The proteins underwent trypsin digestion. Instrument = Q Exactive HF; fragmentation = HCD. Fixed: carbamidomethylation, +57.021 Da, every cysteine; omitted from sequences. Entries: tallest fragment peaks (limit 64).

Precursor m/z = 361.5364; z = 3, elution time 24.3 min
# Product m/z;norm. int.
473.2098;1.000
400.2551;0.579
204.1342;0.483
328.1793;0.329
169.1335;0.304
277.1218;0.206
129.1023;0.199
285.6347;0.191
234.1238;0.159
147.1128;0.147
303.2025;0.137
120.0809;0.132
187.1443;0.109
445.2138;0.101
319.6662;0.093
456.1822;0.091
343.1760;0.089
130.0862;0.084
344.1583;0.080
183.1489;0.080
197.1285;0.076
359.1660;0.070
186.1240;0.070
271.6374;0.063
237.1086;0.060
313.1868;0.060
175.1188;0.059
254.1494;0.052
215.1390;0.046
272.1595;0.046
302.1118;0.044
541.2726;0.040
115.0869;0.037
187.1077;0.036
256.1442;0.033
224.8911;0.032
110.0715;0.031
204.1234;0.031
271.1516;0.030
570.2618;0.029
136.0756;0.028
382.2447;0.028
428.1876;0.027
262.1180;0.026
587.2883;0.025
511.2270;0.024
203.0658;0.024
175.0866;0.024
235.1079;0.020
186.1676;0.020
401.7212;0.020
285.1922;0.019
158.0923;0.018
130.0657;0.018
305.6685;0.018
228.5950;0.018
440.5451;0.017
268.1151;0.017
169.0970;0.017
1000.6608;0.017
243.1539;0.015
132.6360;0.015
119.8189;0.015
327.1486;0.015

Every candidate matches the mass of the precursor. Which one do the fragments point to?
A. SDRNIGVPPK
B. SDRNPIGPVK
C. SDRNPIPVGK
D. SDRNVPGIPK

SDRNPIPVGK, option C. b and y ions matched in the spectrum: 5 for A, 8 for B, 10 for C and 5 for D.

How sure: 99%
Identified fragments: 129.1023 -> y1-H2O, 130.0862 -> y1-NH3, 147.1128 -> y1, 169.1335 -> internal PV-CO, 186.1240 -> y2-H2O, 187.1077 -> y2-NH3, 197.1285 -> internal PV, 203.0658 -> b2, 204.1342 -> y2, 228.5950 -> b4-NH3(2+), 237.1086 -> b4(2+), 243.1539 -> internal RN-CO, 254.1494 -> internal PVG, 271.1516 -> internal RN, 277.1218 -> b5-NH3(2+), 285.1922 -> y3-H2O, 285.6347 -> b5(2+), 303.2025 -> y3, 359.1660 -> b3, 382.2447 -> y4-H2O, 400.2551 -> y4, 445.2138 -> a4, 456.1822 -> b4-NH3, 473.2098 -> b4, 570.2618 -> b5